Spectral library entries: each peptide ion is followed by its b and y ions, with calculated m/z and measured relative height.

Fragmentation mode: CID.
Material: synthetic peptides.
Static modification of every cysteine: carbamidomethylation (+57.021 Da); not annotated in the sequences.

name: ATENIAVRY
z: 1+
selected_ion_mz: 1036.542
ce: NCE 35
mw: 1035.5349
x: [302.135,338.182,416.178,437.251,508.288,529.262,600.299,621.372,699.367,735.415,855.468,864.457,965.505]
int: [2,24,38,23,65,89,81,75,75,999,485,57,20]
label: ["b3","y2","b4","y3","y4","b5","b6","y5","b7","y6","b8","y7","y8"]

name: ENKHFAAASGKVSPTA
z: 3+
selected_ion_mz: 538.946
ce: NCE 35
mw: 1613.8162
x: [191.103,244.093,255.127,288.155,330.190,364.180,372.188,373.706,375.187,399.698,409.224,435.217,444.743,474.256,478.733,480.261,507.244,509.247,553.796,571.291,602.351,622.325,656.315,659.372,664.341,686.373,727.352,743.394,746.404,798.389,817.441,869.426,888.479,956.458,959.516,1371.738]
int: [56,10,21,31,18,69,34,22,54,140,22,229,95,131,71,272,205,999,60,36,59,31,80,96,105,198,142,61,104,23,105,43,74,1,5,1]
label: ["y2","b2","b4 2+","y3","y7 2+","b6 2+","b3","y8 2+","y4","b7 2+","y9 2+","b8 2+","y10 2+","y5","b9 2+","y11 2+","b10 2+","b4","y12 2+","b11 2+","y6","y13 2+","b5","y7","b13 2+","y14 2+","b6","y15 2+","y8","b7","y9","b8","y10","b9","y11","y14"]

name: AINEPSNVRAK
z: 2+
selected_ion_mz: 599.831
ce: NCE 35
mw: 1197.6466
x: [185.128,218.150,294.185,299.171,374.251,386.227,428.214,450.749,473.319,507.770,525.267,526.778,564.312,587.362,612.299,674.394,726.342,771.447,825.410,900.490,981.511,1014.533,1052.548,1127.617]
int: [31,12,1,98,56,101,115,15,30,416,5,6,56,18,1,39,6,999,19,100,34,130,34,1]
label: ["b2","y2","y5 2+","b3","y3","y7 2+","b4","y8 2+","y4","y9 2+","b5","b10 2+","y10 2+","y5","b6","y6","b7","y7","b8","y8","b9","y9","b10","y10"]

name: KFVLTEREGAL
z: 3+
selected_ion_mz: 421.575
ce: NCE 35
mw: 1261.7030
x: [132.102,188.123,203.139,260.160,273.156,276.171,295.189,359.710,375.239,388.201,389.203,437.761,444.743,488.323,494.277,502.282,545.304,566.311,567.811,589.371,674.347,718.413,874.515,888.479,987.547,1003.557]
int: [68,1,2,1,1,2,2,3,3,8,2,4,1,9,14,16,3,999,93,1,1,1,17,1,1,16]
label: ["y1","b3 2+","y2","y3","y5 2+","b2","b5 2+","b6 2+","b3","y7 2+","y4","b7 2+","y8 2+","b4","y9 2+","b8 2+","y5","b10 2+","y10 2+","b5","y6","b6","b7","y8","y9","b8"]

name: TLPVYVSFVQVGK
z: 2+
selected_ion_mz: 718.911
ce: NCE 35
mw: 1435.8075
x: [204.134,215.139,303.203,312.192,339.203,382.719,411.260,431.261,432.253,513.785,530.330,563.319,574.324,611.845,668.387,673.392,677.398,760.424,764.430,863.499,907.492,1006.561,1026.562,1125.630,1134.619,1222.683,1233.688,1290.709]
int: [3,6,11,2,1,1,5,24,4,3,18,1,14,999,4,30,30,12,68,40,7,14,58,6,12,78,21,6]
label: ["y2","b2","y3","b3","y6 2+","y7 2+","b4","y4","y8 2+","y9 2+","y5","y10 2+","b5","y11 2+","y12 2+","b6","y6","b7","y7","y8","b8","b9","y9","y10","b10","y11","b11","b12"]

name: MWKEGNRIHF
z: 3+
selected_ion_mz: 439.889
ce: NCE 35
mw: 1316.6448
x: [152.076,166.086,286.669,288.136,303.145,316.647,318.127,343.690,372.201,373.668,416.229,446.222,500.770,508.261,572.330,575.265,576.790,593.809,632.286,686.373,743.395,746.329,872.437,1015.514]
int: [4,648,32,6,65,31,167,63,156,50,444,14,999,53,37,68,864,815,16,3,40,5,44,7]
label: ["y2 2+","y1","y4 2+","b4 2+","y2","b5 2+","b2","y5 2+","y6 2+","b6 2+","y3","b3","y8 2+","b8 2+","y4","b4","b9 2+","y9 2+","b5","y5","y6","b6","y7","b8"]

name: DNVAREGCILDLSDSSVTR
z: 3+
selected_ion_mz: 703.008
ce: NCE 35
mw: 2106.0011
x: [230.077,231.637,275.153,276.167,329.146,343.167,375.235,376.183,400.183,432.725,451.693,462.267,490.238,508.235,546.780,549.299,556.284,564.777,603.322,622.290,664.326,678.832,685.326,711.848,722.348,742.348,751.358,776.370,779.862,823.378,854.420,864.442,866.894,889.939,902.378,916.428,939.473,966.952,979.469,1015.463,1092.553,1128.547,1205.637,1243.574,1356.658,1645.749]
int: [22,2,11,118,37,10,148,14,27,14,38,272,46,260,144,261,129,455,85,857,787,970,353,8,579,67,999,67,411,470,77,254,340,166,89,349,137,156,506,194,101,90,5,41,8,3]
label: ["b2","y4 2+","y5 2+","y2","b3","b6 2+","y3","y7 2+","b4","y8 2+","b8 2+","y4","y9 2+","b9 2+","y10 2+","y5","b5","b10 2+","y11 2+","b11 2+","y6","b12 2+","b6","y13 2+","b13 2+","b7","y7","y14 2+","b14 2+","b15 2+","y15 2+","y8","b16 2+","y16 2+","b8","b17 2+","y17 2+","b18 2+","y9","b9","y10","b10","y11","b11","b12","b15"]

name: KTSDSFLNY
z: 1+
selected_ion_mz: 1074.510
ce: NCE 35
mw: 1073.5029
x: [317.182,409.208,432.209,519.241,556.277,643.309,666.309,758.336,779.393,845.368,893.436,946.415]
int: [7,31,298,63,15,41,332,16,999,30,709,68]
label: ["b3","y3","b4","b5","y4","y5","b6","y6","b7","y7","b8","y8"]